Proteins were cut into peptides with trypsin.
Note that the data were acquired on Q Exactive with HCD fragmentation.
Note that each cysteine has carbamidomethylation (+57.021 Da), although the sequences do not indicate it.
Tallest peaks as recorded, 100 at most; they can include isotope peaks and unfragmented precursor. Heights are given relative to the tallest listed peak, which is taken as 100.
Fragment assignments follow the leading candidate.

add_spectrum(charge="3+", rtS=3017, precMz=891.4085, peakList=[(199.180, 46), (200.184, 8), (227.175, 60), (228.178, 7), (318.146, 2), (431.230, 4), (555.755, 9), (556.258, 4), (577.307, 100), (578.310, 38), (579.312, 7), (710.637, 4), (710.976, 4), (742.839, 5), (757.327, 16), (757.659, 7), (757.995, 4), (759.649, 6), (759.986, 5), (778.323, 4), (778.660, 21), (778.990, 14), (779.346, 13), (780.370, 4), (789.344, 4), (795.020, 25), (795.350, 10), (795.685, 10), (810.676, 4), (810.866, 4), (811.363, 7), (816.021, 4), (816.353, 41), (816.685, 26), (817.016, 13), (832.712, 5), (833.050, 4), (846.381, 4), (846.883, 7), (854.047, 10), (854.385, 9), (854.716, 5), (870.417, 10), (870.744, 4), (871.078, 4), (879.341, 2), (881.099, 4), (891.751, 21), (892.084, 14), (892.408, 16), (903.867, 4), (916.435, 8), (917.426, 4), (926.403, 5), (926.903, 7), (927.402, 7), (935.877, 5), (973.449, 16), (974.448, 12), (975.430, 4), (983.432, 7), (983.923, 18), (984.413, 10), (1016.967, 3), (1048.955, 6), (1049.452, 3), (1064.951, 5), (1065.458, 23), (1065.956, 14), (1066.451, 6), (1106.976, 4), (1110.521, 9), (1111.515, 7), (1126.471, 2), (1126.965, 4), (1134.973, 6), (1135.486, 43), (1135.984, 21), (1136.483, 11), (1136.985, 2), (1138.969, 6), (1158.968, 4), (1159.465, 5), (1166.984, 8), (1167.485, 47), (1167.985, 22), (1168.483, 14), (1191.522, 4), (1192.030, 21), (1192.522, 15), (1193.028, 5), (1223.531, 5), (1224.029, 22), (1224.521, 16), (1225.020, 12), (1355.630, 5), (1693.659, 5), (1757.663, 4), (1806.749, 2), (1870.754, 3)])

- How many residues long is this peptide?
  Residue count: 23.

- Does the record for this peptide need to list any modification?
  Yes, it carries oxidation on M5.

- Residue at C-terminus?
  R, that is, arginine.

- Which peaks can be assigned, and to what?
  a2: 199.180
a2 iso1: 200.184
b2: 227.175
b2 iso1: 228.178
IGM[+15.9949] internal: 318.146
LIGM[+15.9949] internal: 431.230
y10^2+: 555.755
y10^2+ iso1: 556.258
y5: 577.307
y5 iso1: 578.310
y5 iso2: 579.312
y20^3+: 778.323
y14^2+: 810.866
y14^2+ iso1: 811.363
y21^3+: 816.021
y15^2+: 846.381
y15^2+ iso1: 846.883
y8: 916.435
y16^2+: 926.403
y16^2+ iso1: 926.903
y16^2+ iso2: 927.402
y9: 973.449
y9 iso1: 974.448
y17^2+: 983.432
y18^2+: 1064.951
y10: 1110.521
y10 iso1: 1111.515
y20^2+: 1166.984
y21-64^2+: 1191.522
y21^2+: 1223.531

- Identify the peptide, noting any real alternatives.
  ILIGM[+15.9949]YNCAHEMLHGHSDPSFAR
Match probability: 99%